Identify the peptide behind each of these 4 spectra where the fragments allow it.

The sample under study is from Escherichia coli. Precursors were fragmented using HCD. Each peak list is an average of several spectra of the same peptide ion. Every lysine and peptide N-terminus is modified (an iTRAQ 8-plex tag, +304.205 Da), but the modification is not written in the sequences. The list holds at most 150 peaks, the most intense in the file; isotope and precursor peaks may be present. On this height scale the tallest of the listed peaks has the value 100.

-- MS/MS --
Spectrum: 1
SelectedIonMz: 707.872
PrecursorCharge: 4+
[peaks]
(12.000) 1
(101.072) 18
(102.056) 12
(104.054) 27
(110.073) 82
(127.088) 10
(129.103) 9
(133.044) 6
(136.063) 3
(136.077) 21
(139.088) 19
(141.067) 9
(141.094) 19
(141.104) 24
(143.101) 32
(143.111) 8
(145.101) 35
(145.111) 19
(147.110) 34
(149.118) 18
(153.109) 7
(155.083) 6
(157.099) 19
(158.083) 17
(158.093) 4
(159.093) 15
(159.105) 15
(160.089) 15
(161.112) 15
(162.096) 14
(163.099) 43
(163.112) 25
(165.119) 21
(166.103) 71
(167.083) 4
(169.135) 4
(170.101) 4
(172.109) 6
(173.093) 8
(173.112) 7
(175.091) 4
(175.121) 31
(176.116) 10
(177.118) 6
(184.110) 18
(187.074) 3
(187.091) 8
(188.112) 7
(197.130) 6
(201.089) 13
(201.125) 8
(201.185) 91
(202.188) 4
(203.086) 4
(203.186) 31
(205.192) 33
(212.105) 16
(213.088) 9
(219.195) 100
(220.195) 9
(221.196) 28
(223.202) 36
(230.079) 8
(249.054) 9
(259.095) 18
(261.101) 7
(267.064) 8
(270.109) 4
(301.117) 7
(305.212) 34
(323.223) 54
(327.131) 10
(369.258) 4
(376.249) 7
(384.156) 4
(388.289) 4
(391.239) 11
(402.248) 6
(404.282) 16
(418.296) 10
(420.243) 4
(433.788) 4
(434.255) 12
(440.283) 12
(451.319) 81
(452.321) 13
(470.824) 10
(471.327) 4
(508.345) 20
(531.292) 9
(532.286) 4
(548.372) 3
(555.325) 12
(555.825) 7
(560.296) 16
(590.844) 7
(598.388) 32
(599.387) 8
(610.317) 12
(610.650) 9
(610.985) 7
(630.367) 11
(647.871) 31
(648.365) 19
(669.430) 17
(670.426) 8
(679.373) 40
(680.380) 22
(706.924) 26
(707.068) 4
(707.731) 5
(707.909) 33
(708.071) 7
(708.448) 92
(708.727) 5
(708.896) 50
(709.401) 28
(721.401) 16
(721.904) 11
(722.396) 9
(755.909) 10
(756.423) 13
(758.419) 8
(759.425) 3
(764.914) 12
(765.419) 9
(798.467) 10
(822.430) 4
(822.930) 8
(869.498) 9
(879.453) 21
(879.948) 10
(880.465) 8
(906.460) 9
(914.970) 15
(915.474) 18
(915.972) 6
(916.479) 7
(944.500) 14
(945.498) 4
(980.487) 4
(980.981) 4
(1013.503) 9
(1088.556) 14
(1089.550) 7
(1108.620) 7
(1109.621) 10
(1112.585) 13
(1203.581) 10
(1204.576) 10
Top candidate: KQEDANFSNN[Deamidated]AMAEAFK
Probability: 55%
Lower-ranked matches: KQEDANFSN[Deamidated]NAMAEAFK, probability 45%
Annotation for the first candidate: y1 = 451.319, whole tag = 305.212, y2 = 598.388, b6++ = 647.871, Imm-M = 104.054, b10++ = 879.453, b6++ iso1 = 648.365, Imm-Q = 101.072, b11++ iso1 = 915.474, y3 = 669.430, b7++ = 721.401, b11++ = 914.970, y1 iso1 = 452.321, b8-H2O++ iso1 = 756.423, b8++ = 764.914, b4++ = 555.325, Imm-E = 102.056, b7++ iso1 = 721.904, b8-H2O++ = 755.909, y4 = 798.467, b10++ iso1 = 879.948, y5 = 869.498, b8++ iso1 = 765.419, b7++ iso2 = 722.396, b11-NH3++ = 906.460, y3 iso1 = 670.426, y2 iso1 = 599.387, b11++ iso3 = 916.479, b5++ = 590.844, b4++ iso1 = 555.825, b11++ iso2 = 915.972, b12++ = 980.487, b12++ iso1 = 980.981, b1++ = 369.258

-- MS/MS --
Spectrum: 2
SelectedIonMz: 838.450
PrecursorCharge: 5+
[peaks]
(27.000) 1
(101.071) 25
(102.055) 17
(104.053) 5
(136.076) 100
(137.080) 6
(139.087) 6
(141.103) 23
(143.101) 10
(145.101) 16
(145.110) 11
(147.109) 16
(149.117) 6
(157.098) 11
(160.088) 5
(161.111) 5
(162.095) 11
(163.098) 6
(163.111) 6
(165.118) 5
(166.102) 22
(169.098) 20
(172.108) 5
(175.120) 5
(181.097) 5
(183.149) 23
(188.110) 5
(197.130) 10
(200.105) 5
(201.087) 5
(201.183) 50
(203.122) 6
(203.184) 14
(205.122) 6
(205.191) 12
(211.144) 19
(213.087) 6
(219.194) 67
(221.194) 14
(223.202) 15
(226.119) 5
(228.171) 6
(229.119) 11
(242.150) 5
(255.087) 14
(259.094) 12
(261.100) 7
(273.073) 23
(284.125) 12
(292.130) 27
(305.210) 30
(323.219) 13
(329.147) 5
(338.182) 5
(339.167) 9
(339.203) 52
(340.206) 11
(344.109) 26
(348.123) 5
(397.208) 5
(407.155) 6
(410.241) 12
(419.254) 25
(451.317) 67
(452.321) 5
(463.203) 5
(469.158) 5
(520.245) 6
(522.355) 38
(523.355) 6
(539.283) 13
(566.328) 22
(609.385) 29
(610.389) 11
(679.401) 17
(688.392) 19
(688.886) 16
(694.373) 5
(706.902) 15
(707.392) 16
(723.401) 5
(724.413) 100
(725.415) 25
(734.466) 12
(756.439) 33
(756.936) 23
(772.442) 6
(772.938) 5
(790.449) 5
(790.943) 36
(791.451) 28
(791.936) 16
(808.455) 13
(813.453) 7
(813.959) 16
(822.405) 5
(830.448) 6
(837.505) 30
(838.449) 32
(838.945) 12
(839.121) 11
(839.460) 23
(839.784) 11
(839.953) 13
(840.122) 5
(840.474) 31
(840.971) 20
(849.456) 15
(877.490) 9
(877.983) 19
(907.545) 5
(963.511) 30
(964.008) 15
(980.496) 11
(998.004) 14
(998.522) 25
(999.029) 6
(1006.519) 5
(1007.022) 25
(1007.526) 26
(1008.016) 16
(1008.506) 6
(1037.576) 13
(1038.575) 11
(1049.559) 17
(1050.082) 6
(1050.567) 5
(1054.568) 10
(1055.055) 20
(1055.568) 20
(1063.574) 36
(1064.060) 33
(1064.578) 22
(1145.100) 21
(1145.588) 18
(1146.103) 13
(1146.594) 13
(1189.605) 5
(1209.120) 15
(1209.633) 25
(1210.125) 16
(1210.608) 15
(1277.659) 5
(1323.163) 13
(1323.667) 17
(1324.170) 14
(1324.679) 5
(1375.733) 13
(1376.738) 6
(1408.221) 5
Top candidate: NFIEGDKVNQGDSLYQIDPAPLQAELN[Deamidated]SAK
Probability: 99%
Modified residues: deamidation on N27; Cleavages seen: 22 of 29; Residues the ladder does not order: G5-D6, I17-D18, P19-A20, P21-Q23, A24-L26
Annotation: Imm-Y = 136.076, y4 = 724.413, y1 = 451.317, PLQ internal = 339.203, y2 = 522.355, b14++ = 1063.574, b14++ iso1 = 1064.060, b8++ = 756.439, parent^5 = 838.449, whole tag = 305.210, b12++ = 963.511, y3 = 609.385, YQ internal = 292.130, b13++ iso1 = 1007.526, b13++ = 1007.022, b1 = 419.254, y20-NH3++ = 1209.633, b13-NH3++ = 998.522, Imm-Q = 101.071, y4 iso1 = 725.415, PL-CO internal = 183.149, PA-CO internal = 141.103, b8++ iso1 = 756.936, b14++ iso2 = 1064.578, b2 = 566.328, b15++ = 1145.100, b14-NH3++ iso1 = 1055.568, b14-NH3++ = 1055.055, PA internal = 169.098, y10++ = 688.392, PL internal = 211.144, y14-NH3++ = 877.983, b15++ iso1 = 1145.588, b3 = 679.401, Imm-E = 102.055, b18++ iso1 = 1323.667, y20-NH3++ iso1 = 1210.125, b13++ iso2 = 1008.016, y10++ iso1 = 688.886, y4-NH3 = 707.392, y20-NH3++ iso2 = 1210.608, b12++ iso1 = 964.008, b16++ = 1209.120, b7++ = 706.902, b18++ iso2 = 1324.170, b13-H2O++ = 998.004, y7 = 1037.576, b15++ iso2 = 1146.103, b18++ = 1323.163, b15++ iso3 = 1146.594, b4 = 808.455, PLQAE internal = 539.283, y5-H2O++ = 410.241, DPA internal = 284.125, PLQ internal iso1 = 340.206, ID internal = 229.119, b6 = 980.496, y3 iso1 = 610.389, y7 iso1 = 1038.575, b14-H2O++ = 1054.568, b10++ = 877.490, b9++ = 813.453, Imm-Y iso1 = 137.080, b13++ iso3 = 1008.506, y2 iso1 = 523.355, y12++ = 772.442, b13-NH3++ iso1 = 999.029, DP internal = 213.087, YQID internal = 520.245, IDPA internal = 397.208, QI internal = 242.150, y1 iso1 = 452.321, y12++ iso1 = 772.938, y19++ = 1189.605, AE internal = 201.087, QA internal = 200.105, b4-H2O = 790.449, b18++ iso3 = 1324.679, QAE internal = 329.147, QA-CO internal = 172.108

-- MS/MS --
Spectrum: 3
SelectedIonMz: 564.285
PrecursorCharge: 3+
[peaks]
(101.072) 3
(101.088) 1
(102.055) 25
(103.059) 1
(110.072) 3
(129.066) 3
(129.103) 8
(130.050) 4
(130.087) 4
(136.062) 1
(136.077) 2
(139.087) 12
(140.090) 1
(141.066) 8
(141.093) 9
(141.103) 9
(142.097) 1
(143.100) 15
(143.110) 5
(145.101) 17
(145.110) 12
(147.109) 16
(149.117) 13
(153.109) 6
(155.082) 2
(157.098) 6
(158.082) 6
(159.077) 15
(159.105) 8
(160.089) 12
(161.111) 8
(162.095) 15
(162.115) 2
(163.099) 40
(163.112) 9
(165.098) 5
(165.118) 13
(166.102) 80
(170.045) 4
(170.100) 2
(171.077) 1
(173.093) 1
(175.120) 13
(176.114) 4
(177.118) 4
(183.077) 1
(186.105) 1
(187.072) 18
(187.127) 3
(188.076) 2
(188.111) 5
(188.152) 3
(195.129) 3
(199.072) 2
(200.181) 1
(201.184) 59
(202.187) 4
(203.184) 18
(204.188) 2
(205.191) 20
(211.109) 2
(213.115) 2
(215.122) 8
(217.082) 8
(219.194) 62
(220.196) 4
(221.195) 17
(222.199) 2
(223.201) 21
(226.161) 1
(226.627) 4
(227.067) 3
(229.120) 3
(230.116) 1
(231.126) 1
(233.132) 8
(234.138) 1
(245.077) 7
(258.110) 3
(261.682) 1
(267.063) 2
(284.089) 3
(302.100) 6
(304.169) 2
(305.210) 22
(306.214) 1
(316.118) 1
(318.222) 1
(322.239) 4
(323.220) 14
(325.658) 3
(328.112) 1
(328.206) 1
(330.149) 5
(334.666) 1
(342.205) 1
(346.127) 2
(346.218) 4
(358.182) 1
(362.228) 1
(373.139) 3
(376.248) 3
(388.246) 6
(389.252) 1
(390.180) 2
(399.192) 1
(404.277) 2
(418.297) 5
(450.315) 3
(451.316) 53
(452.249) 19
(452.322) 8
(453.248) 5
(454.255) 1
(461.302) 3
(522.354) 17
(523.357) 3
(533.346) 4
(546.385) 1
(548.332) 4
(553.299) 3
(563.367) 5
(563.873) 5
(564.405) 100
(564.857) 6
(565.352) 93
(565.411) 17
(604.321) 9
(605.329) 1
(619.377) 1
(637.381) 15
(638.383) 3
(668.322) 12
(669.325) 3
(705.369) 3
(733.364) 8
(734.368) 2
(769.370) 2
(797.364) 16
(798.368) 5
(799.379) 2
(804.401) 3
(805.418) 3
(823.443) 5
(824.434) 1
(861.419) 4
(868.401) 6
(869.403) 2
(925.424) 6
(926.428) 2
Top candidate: M[Oxidation]TDEAGEDAK
Probability: 99%
Modified residues: oxidation on M1; Cleavages seen: 9 of 9; Residues the ladder does not order: none
Annotation: y1 = 451.316, Imm-E = 102.055, whole tag = 305.210, b1 = 452.249, y2 = 522.354, b4 = 797.364, y3 = 637.381, b3 = 668.322, b3-CH4SO = 604.321, y1 iso1 = 452.322, b4-CH4SO = 733.364, b6 = 925.424, b5 = 868.401, y5 = 823.443, b4 iso1 = 798.368, b1 iso1 = 453.248, b6-CH4SO = 861.419, b5-CH4SO = 804.401, y3 iso1 = 638.383, y2 iso1 = 523.357, b2 = 553.299, b3 iso1 = 669.325, b5-CH4SO iso1 = 805.418, a4 = 769.370, b5 iso1 = 869.403, b4-CH4SO iso1 = 734.368, b4 iso2 = 799.379, b6 iso1 = 926.428, b3-CH4SO iso1 = 605.329, b1 iso2 = 454.255, y2++ = 261.682, y5 iso1 = 824.434, whole tag iso1 = 306.214, y3-H2O = 619.377, y1++ = 226.161, Imm-E iso1 = 103.059

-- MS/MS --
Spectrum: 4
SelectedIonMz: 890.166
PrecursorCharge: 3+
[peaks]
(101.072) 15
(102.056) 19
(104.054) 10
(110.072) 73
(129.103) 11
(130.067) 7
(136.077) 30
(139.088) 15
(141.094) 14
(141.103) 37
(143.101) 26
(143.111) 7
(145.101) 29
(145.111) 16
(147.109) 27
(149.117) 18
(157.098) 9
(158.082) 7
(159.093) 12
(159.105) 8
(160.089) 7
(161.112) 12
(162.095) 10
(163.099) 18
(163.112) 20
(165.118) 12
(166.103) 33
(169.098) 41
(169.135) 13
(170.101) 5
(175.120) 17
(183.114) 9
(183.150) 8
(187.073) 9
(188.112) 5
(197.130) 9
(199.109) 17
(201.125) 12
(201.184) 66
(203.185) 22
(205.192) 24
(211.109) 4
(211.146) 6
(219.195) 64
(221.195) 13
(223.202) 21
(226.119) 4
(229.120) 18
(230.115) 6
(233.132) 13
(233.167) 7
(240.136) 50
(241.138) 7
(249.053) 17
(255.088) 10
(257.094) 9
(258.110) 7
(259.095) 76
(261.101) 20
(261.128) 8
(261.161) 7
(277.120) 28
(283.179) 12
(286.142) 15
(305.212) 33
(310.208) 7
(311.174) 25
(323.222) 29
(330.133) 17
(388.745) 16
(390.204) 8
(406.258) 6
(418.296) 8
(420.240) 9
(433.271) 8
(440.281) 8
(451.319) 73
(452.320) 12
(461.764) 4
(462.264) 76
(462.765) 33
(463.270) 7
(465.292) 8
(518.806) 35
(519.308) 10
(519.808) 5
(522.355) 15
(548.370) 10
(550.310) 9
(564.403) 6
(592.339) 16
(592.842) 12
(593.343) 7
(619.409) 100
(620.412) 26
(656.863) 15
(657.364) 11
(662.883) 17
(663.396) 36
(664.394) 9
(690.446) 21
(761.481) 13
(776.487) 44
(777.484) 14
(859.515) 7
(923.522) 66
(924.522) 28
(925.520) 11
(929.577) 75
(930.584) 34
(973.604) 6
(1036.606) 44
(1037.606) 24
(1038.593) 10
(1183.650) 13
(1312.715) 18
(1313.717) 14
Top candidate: TGSLIM[Oxidation]IFEVEGAAPAAAPAK
Probability: 99%
Modified residues: oxidation on M6; Cleavages seen: 14 of 20; Residues the ladder does not order: G2-S3, V10-A14, P15-A16
Annotation: y3 = 619.409, y7 = 929.577, y1 = 451.319, b6 = 923.522, AAP internal = 240.136, b7 = 1036.606, b5 = 776.487, b4 = 663.396, y7 iso1 = 930.584, whole tag = 305.212, b6 iso1 = 924.522, y3 iso1 = 620.412, AAPA internal = 311.174, b7 iso1 = 1037.606, y4 = 690.446, Imm-E = 102.056, b9 = 1312.715, y2 = 522.355, VEG internal = 286.142, b5 iso1 = 777.484, b9 iso1 = 1313.717, b8 = 1183.650, y5 = 761.481, y1 iso1 = 452.320, b6 iso2 = 925.520, Imm-M = 104.054, b7 iso2 = 1038.593, b4 iso1 = 664.394, b3 = 550.310, IFE internal = 390.204, y7++ = 465.292, b6-CH4SO = 859.515, y3++ = 310.208, EGA internal = 258.110, AAP internal iso1 = 241.138, b1 = 406.258